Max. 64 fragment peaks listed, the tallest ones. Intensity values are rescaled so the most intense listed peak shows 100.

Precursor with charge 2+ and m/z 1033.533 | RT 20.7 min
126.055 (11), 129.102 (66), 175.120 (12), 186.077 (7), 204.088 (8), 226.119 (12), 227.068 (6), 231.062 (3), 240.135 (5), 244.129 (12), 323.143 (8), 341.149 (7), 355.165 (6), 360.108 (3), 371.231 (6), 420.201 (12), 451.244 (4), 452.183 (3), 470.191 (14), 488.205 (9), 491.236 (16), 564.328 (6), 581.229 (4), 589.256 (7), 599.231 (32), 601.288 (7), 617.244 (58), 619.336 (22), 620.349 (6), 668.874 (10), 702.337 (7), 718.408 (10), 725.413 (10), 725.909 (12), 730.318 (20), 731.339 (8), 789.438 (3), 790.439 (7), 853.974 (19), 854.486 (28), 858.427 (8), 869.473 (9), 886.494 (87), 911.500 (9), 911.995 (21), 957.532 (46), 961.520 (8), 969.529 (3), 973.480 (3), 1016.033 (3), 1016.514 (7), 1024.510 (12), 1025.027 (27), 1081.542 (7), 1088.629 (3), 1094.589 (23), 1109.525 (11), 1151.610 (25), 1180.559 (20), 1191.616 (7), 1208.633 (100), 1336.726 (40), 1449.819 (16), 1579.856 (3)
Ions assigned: 175.12 -> y1, 227.07 -> b2-H2O, 231.06 -> DD internal, 240.14 -> APA internal, 244.13 -> DK internal, 360.11 -> b3, 371.23 -> KEL internal, 420.20 -> y4, 470.19 -> b4-H2O, 488.21 -> b4, 491.24 -> y5, 599.23 -> b5-H2O, 617.24 -> b5, 619.34 -> y6, 668.87 -> y14++, 702.34 -> a6, 718.41 -> y7, 725.41 -> y15++, 725.91 -> y15++ iso1, 730.32 -> b6, 789.44 -> y8, 853.97 -> y17++, 858.43 -> b7, 869.47 -> y9-NH3, 886.49 -> y9, 911.50 -> y18++, 957.53 -> y10, 1024.51 -> prec-H2O++, 1025.03 -> prec-NH3++, 1094.59 -> y11, 1109.53 -> b10, 1151.61 -> y12, 1180.56 -> b11, 1191.62 -> y13-NH3, 1208.63 -> y13, 1336.73 -> y14, 1449.82 -> y15
Likeliest peptide: [+42.0106]-SDDKELKGGHAPAVKAGGMR (secure)
Modified residues: acetylation on the N-terminus | Elemental formula: C86H144N28O29S | Backbone bonds with an ion: 16 of 19 | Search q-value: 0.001 | Source protein: Death-associated protein 1 (LOC103518836, A0A1S3DJB6) | Residues: 2-21 | Taxon: Diaphorina citri | Precursor neutral mass: 2065.051 Da

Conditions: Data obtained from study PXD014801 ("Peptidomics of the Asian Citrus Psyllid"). Sampled organism(s): Diaphorina citri. Enzyme field: none; sample not digested. MS/MS acquired on Orbitrap Fusion Lumos.